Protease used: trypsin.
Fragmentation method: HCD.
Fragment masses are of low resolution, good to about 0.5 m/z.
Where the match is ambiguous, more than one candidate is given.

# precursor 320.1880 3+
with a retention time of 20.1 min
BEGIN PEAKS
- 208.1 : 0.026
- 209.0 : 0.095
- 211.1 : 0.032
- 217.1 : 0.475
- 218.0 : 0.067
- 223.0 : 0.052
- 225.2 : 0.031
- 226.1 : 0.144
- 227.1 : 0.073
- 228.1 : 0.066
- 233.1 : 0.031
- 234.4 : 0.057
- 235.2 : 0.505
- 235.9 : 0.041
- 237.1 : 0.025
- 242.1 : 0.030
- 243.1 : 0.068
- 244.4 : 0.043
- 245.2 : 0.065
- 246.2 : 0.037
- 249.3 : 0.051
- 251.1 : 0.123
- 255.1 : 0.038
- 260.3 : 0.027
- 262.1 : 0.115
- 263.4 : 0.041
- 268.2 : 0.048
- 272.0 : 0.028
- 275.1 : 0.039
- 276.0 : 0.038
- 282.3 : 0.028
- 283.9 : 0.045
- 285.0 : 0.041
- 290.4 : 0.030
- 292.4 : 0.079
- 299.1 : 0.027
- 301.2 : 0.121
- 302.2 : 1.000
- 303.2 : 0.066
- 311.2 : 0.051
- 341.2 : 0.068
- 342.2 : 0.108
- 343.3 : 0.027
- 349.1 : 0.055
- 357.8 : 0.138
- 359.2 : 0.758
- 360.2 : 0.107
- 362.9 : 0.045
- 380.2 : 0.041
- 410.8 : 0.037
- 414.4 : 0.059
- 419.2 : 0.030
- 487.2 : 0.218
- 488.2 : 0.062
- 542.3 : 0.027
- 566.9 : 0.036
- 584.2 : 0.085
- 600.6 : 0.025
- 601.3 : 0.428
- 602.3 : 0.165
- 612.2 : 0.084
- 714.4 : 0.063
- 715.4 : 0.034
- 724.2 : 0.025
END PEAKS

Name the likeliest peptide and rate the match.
{"MIINKPSR": 0.99}

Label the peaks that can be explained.
- y2, 262.1
- y3, 359.2
- y4, 487.2
- y5, 601.3
- y5^2, 301.2
- y6, 714.4
- y6^2, 357.8
- y3-NH3, 342.2
- y4-H2O^2, 235.2
- y5-NH3, 584.2
- a2, 217.1
- y3 M+1, 360.2
- y4 M+1, 488.2
- y5 M+1, 602.3
- y6 M+1, 715.4

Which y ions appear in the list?
y2, y3, y4, y5 and y6.

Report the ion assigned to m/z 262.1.
The peak at m/z 262.1 belongs to y2, i.e. the last 2 residues (SR), charge 1+.

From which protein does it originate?
Probable xanthine dehydrogenase subunit D (pucD, O32144), residues 1 to 8.